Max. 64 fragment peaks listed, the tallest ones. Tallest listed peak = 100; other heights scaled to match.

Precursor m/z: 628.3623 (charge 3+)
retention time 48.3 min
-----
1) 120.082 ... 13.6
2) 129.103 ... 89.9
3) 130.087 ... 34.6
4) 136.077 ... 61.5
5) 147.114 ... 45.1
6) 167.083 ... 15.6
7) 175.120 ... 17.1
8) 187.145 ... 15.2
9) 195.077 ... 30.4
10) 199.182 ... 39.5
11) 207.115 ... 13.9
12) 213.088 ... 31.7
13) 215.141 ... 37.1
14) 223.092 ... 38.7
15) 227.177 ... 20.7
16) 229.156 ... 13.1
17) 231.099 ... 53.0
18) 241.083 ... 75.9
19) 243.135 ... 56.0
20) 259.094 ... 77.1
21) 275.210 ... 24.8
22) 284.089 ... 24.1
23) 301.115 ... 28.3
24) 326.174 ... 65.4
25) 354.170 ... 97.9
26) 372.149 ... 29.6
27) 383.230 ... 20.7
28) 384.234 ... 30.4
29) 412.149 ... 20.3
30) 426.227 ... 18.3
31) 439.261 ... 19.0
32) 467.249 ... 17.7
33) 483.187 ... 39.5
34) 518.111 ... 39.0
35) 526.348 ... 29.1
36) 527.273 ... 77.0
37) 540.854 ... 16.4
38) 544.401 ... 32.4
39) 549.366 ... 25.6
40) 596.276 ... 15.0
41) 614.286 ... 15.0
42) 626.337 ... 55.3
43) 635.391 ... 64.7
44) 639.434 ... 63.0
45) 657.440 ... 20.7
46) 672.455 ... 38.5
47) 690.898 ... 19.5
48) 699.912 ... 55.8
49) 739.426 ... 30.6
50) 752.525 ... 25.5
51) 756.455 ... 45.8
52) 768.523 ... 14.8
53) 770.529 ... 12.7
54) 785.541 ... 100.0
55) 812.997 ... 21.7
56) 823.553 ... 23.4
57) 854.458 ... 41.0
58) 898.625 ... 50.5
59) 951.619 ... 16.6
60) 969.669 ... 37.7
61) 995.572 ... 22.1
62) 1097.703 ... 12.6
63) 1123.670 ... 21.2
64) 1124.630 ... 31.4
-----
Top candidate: EEILEGDQAILQRIKK (firm, 99%)
Error: +6.7 ppm | Cleavages seen: 12 of 15 | Protein match: Arf-GAP with SH3 domain, ANK repeat and PH domain-containing protein 3 (ASAP3, Q8TDY4) | Observed mass: 1882.065 Da
Peak labels:
-----
1) 120.082 ... 13.6 = unknown
2) 129.103 ... 89.9 = y1-H2O
3) 130.087 ... 34.6 = y1-NH3
4) 136.077 ... 61.5 = unknown
5) 147.114 ... 45.1 = y1
6) 167.083 ... 15.6 = unknown
7) 175.120 ... 17.1 = unknown
8) 187.145 ... 15.2 = unknown
9) 195.077 ... 30.4 = unknown
10) 199.182 ... 39.5 = int. IL-CO
11) 207.115 ... 13.9 = unknown
12) 213.088 ... 31.7 = unknown
13) 215.141 ... 37.1 = int. EI-CO
14) 223.092 ... 38.7 = unknown
15) 227.177 ... 20.7 = int. IL
16) 229.156 ... 13.1 = unknown
17) 231.099 ... 53.0 = a2
18) 241.083 ... 75.9 = b2-H2O
19) 243.135 ... 56.0 = int. EI
20) 259.094 ... 77.1 = b2
21) 275.210 ... 24.8 = y2
22) 284.089 ... 24.1 = unknown
23) 301.115 ... 28.3 = int. GDQ
24) 326.174 ... 65.4 = unknown
25) 354.170 ... 97.9 = b3-H2O
26) 372.149 ... 29.6 = unknown
27) 383.230 ... 20.7 = unknown
28) 384.234 ... 30.4 = unknown
29) 412.149 ... 20.3 = unknown
30) 426.227 ... 18.3 = unknown
31) 439.261 ... 19.0 = unknown
32) 467.249 ... 17.7 = b4-H2O
33) 483.187 ... 39.5 = unknown
34) 518.111 ... 39.0 = unknown
35) 526.348 ... 29.1 = int. QRIK
36) 527.273 ... 77.0 = unknown
37) 540.854 ... 16.4 = y9-NH3^2
38) 544.401 ... 32.4 = y4
39) 549.366 ... 25.6 = y9^2
40) 596.276 ... 15.0 = unknown
41) 614.286 ... 15.0 = unknown
42) 626.337 ... 55.3 = unknown
43) 635.391 ... 64.7 = y11^2
44) 639.434 ... 63.0 = unknown
45) 657.440 ... 20.7 = unknown
46) 672.455 ... 38.5 = y5
47) 690.898 ... 19.5 = unknown
48) 699.912 ... 55.8 = y12^2
49) 739.426 ... 30.6 = unknown
50) 752.525 ... 25.5 = unknown
51) 756.455 ... 45.8 = y13^2
52) 768.523 ... 14.8 = unknown
53) 770.529 ... 12.7 = unknown
54) 785.541 ... 100.0 = y6
55) 812.997 ... 21.7 = y14^2
56) 823.553 ... 23.4 = unknown
57) 854.458 ... 41.0 = unknown
58) 898.625 ... 50.5 = y7
59) 951.619 ... 16.6 = unknown
60) 969.669 ... 37.7 = y8
61) 995.572 ... 22.1 = unknown
62) 1097.703 ... 12.6 = unknown
63) 1123.670 ... 21.2 = unknown
64) 1124.630 ... 31.4 = unknown
-----

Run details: The sample was obtained from Homo sapiens. The digestion used trypsin. Frag. method: HCD.